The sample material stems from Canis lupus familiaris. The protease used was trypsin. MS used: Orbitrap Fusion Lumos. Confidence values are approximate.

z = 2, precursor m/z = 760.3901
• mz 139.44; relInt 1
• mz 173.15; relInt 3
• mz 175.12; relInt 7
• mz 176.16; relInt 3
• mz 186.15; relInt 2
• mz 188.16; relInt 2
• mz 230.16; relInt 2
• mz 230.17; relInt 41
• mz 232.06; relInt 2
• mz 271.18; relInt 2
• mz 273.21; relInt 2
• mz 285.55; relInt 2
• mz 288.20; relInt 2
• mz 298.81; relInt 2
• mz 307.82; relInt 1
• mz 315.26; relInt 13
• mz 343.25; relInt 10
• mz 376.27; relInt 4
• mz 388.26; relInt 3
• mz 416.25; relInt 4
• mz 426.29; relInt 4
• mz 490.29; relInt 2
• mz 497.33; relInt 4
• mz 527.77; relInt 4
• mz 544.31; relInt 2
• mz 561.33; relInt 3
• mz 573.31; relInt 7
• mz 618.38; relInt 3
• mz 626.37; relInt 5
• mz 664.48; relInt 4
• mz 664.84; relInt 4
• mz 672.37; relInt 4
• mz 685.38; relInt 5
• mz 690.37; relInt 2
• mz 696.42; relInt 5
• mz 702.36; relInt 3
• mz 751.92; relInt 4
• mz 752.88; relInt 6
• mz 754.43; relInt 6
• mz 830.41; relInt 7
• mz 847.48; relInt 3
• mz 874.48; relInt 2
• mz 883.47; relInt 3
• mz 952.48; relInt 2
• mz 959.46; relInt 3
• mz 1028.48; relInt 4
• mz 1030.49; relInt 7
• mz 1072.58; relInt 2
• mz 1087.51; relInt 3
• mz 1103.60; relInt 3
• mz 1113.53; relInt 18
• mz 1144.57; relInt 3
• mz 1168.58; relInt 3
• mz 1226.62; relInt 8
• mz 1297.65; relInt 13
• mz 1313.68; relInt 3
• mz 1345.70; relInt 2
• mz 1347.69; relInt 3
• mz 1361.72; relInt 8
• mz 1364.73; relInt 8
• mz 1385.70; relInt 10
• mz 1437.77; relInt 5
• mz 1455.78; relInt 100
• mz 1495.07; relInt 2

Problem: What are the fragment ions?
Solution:
175.12 → y1
288.20 → y2
573.31 → y5
702.36 → y6
830.41 → y7
959.46 → y8
1030.49 → y9
343.25 → b1
490.29 → b2
561.33 → b3
690.37 → b4
271.18 → y2-NH3
1113.53 → y10-CH4SO
426.29 → b2-CH4SO
497.33 → b3-CH4SO
626.37 → b4-CH4SO
672.37 → b4-H2O
754.43 → b5-CH4SO
883.47 → b6-CH4SO
1168.58 → b9-CH4SO
315.26 → a1
230.17 → whole tag

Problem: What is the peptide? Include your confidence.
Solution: {"(tmt)-LM(ox)AEQENGNLR": "very high, 99%"}

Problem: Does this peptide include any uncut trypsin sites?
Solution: There are none.

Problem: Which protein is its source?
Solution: Collagen alpha-1(XVII) chain (COL17A1, Q9N281), residues 556 to 566.

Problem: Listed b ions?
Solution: b1, b2, b3 and b4.